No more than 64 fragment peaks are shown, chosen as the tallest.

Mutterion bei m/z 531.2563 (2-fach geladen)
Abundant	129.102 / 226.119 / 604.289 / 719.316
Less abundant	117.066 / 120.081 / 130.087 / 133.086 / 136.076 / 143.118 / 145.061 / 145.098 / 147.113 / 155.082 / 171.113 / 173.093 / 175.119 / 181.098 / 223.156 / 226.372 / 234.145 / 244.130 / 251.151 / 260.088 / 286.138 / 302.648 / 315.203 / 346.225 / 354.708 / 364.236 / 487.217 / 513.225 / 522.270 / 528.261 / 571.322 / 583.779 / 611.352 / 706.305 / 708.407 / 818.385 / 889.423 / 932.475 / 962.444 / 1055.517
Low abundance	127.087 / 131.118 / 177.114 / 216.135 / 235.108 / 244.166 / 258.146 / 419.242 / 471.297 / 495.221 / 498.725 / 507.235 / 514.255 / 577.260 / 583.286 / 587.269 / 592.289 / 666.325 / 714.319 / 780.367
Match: ATAVDPTC[Carbamidomethyl]AR, 0.99
Modified residues: carbamidomethylation on C8
Mass error: +0.9 ppm
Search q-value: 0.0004
Observed mass: 1060.498 Da
Assigned peaks: {"y1": 175.119, "y4": 507.235, "y5": 604.289, "y5++": 302.648, "y6": 719.316, "y7": 818.385, "y8": 889.423, "b2": 173.093, "b3": 244.130, "b2-H2O": 155.082, "b3-H2O": 226.119, "a2": 145.098, "a3": 216.135, "int(AV-CO)": 143.118, "int(AV)": 171.113}

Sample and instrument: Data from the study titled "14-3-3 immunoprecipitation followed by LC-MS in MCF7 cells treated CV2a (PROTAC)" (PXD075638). Species of origin: Homo sapiens. Sample details: strain: MCF7; material: cells; extract: pan-14-3-3 immunoprecipitation. Proteolysis: trypsin. The measurements used Orbitrap Exploris 480 as the mass spectrometer and HCD for fragmentation.